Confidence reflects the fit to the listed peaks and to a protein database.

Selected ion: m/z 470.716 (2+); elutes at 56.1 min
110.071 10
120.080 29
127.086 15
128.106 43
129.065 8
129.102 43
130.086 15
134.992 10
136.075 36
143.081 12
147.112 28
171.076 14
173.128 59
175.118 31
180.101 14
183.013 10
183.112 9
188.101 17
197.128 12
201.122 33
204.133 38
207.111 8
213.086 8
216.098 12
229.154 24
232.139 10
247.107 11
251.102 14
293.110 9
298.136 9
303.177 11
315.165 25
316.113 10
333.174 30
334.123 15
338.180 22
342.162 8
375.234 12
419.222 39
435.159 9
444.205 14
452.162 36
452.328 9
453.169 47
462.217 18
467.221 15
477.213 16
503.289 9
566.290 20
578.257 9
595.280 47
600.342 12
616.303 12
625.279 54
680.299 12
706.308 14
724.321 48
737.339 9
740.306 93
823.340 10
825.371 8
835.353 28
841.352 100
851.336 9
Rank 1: VTDYEEGK
Probability: 99%
Mods: none | Elemental formula: C40H61N9O17 | Calculated mass: 939.4185 Da | Explained intensity: 45% | Organism: Vibrio cholerae | Observed mass: 939.417 Da | Stretches of unproven order: none
Peak labels:
y1-H2O: 129.102
y1-NH3: 130.086
immonium Y: 136.075
y1: 147.112
a2: 173.128
b2-H2O: 183.112
b2: 201.122
y2: 204.133
int(YE): 293.110
b3-H2O: 298.136
y3-H2O: 315.165
int(EEG): 316.113
y3: 333.174
y4-H2O: 444.205
y4: 462.217
y5: 625.279
y6: 740.306
y7-H2O: 823.340
y7: 841.352

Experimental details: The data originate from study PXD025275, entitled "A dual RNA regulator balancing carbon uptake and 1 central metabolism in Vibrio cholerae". Biological source: Vibrio cholerae O1 biovar El Tor str. N16961. Co-immunoprecipitation proteomics to identify proteins binding the small protein VcdP in Vibrio cholerae. Wild-type cells carrying an empty vector control or a SPA-tagged VcdP over-expression plasmid were pulled down with anti-FLAG antibody, in three replicates each. Recorded for this sample: material: cell lysate immunoprecipitate; genotype: wild type with SPA-tagged vcdP over-expression plasmid; treatment: anti-FLAG pull-down; medium: LB; time: mid-log phase. Protease: trypsin. Data were collected with HCD fragmentation on Q Exactive Plus.